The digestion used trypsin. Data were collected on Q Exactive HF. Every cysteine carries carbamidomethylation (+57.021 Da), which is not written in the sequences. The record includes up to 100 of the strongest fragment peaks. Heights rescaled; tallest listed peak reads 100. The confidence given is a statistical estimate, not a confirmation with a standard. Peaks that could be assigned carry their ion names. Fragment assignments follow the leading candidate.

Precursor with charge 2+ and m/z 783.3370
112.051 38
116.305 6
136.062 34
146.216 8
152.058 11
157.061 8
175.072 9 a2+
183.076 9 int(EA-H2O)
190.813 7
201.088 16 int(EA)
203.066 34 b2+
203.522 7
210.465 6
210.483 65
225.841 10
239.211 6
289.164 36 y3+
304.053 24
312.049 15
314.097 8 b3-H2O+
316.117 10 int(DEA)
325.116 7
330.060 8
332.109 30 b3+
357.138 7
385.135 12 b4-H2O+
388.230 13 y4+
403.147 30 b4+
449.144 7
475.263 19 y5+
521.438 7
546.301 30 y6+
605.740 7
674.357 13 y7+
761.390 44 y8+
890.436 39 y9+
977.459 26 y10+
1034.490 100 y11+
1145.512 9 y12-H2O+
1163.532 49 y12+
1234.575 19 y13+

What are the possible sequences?
SDEAEGSESQASVGGR (0.99)

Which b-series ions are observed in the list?
b2, b3 and b4.

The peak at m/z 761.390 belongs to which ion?
The ion observed at m/z 761.390 is y8+. It represents the last 8 residues (SQASVGGR), charge 1+.

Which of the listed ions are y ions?
y3, y4, y5, y6, y7, y8, y9, y10, y11, y12 and y13.

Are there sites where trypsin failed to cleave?
The peptide contains none.